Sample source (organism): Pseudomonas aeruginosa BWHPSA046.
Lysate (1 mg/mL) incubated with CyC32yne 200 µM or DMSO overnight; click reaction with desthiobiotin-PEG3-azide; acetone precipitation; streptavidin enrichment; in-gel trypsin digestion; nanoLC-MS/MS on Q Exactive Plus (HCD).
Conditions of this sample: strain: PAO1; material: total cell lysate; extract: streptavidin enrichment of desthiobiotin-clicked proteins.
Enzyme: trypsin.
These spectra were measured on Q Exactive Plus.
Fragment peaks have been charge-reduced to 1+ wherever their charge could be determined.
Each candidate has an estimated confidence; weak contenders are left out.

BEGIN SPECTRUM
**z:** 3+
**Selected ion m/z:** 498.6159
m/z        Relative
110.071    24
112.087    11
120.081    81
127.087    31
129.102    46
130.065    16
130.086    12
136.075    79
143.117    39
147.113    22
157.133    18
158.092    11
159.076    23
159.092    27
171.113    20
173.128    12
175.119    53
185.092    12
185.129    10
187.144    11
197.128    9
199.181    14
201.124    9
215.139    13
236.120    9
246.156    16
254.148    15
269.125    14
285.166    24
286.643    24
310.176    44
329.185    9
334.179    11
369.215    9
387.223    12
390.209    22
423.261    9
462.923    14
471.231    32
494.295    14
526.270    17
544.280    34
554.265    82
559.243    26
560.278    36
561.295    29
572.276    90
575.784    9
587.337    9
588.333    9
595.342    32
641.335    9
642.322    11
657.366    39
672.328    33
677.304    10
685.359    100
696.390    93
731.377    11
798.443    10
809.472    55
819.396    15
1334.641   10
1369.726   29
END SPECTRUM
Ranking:
1. RQE[+57.0215]TLLTTAIYK, 0.80
2. [+57.0215]-RQETLLTTAIYK, 0.10
The peaks do not settle the modification site.
Neutral mass: 1492.826 Da
Ion assignments for the leading candidate:
ion	m/z
imm(R-NH3)	112.087
y1-H2O	129.102
y1-NH3	130.086
imm(Y)	136.075
y1	147.113
int AI-CO	157.133
int AI	185.129
int TL-CO	187.144
int TL-H2O	197.128
int TL	215.139
b3^2	236.120
b2	285.166
b4^2	286.643
y2	310.176
b5-H2O^2	334.179
int LTTA	387.223
y3	423.261
b3	471.231
y4	494.295
a4	544.280
b4-H2O	554.265
b4	572.276
y5	595.342
a5	657.366
b5	685.359
y6	696.390
b6	798.443
y7	809.472